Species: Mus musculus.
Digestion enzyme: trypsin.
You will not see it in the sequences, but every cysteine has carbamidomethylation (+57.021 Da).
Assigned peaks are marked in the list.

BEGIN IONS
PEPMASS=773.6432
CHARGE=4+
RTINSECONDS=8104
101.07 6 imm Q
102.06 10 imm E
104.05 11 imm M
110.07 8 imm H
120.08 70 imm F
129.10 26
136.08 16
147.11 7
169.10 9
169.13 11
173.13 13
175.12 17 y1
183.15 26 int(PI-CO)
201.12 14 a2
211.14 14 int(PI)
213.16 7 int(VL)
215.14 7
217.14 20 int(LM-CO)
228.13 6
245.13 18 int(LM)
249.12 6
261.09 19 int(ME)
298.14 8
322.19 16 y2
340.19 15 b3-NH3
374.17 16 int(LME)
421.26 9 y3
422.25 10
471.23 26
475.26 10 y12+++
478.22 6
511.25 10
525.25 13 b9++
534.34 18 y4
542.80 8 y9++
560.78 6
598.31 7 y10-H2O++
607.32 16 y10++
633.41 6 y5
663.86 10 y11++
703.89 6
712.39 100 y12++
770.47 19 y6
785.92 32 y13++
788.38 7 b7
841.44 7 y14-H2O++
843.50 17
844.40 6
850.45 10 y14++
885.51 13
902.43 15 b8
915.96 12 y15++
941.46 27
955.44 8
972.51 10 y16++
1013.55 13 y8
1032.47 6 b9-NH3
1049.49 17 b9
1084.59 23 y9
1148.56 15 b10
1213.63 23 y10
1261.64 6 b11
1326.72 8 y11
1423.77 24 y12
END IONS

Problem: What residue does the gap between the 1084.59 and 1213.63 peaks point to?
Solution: The spacing of 129.04 matches glutamate (E), whose residue mass is 129.04.

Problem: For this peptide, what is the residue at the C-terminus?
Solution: It is arginine (R).

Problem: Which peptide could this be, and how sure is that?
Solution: IDKTSNENFVLMEFPIEAQDHVLVFR (prob. 99%)

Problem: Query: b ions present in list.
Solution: b7, b8, b9, b10 and b11.

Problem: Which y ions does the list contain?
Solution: y1, y2, y3, y4, y5, y6, y8, y9, y10, y11, y12, y13, y14, y15 and y16.

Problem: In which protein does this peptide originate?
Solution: Platelet endothelial cell adhesion molecule (Pecam1, Q08481), residues 169 to 194.

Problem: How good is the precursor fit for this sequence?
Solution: The expected m/z is 773.6444, making the error -1.5 ppm.